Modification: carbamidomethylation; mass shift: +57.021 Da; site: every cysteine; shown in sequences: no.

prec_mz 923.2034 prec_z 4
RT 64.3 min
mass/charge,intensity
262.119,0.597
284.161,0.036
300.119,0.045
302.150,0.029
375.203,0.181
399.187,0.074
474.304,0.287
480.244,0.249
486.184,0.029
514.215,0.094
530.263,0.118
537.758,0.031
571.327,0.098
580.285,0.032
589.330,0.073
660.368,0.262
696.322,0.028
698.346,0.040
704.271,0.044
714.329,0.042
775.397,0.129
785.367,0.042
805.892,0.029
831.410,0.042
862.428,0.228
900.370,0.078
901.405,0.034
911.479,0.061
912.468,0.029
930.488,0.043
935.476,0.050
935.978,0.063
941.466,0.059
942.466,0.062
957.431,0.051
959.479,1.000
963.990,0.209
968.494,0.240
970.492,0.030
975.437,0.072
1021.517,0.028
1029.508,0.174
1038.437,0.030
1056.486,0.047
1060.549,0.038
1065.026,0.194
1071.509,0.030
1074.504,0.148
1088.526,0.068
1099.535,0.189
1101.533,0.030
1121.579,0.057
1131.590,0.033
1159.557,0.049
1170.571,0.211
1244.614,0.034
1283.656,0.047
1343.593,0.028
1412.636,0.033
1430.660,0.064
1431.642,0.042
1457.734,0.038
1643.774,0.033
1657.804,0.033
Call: FNLPVSDDSLADSSLAMGGRPAPFGLDPSDADTVVR (prob. 99%)
PTMs: none
Theoretical neutral mass: 3688.7679 Da
Explained intensity: 77%
Bond coverage: 20 of 35
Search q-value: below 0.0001
Observed mass: 3688.784 Da
Interpreted peaks:
ion	m/z
b2	262.12
int PVS	284.16
int DPS	300.12
int PFG	302.15
b3	375.20
int PVSD	399.19
y4	474.30
y9(2+)	480.24
int PSDAD	486.18
int PVSDD	514.22
int PFGLD	530.26
y10(2+)	537.76
b5	571.33
y5	589.33
y6	660.37
y7	775.40
y8	862.43
y18(2+)	935.48
y18(2+) M+1	935.98
y9-H2O	941.47
y9-H2O M+1	942.47
b9-H2O	957.43
y9	959.48
y19(2+)	963.99
b9	975.44
y20(2+)	1029.51
y21(2+)	1065.03
b10-NH3	1071.51
y10	1074.50
b10	1088.53
b22(2+)	1101.53
y22(2+)	1121.58
b11	1159.56
y11-NH3	1170.57
y12	1244.61

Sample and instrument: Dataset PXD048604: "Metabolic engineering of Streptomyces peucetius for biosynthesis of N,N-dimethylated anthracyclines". This sample is of Streptomyces peucetius subsp. caesius origin. The digesting enzyme was trypsin. Instrument: Q Exactive HF (fragmentation by HCD).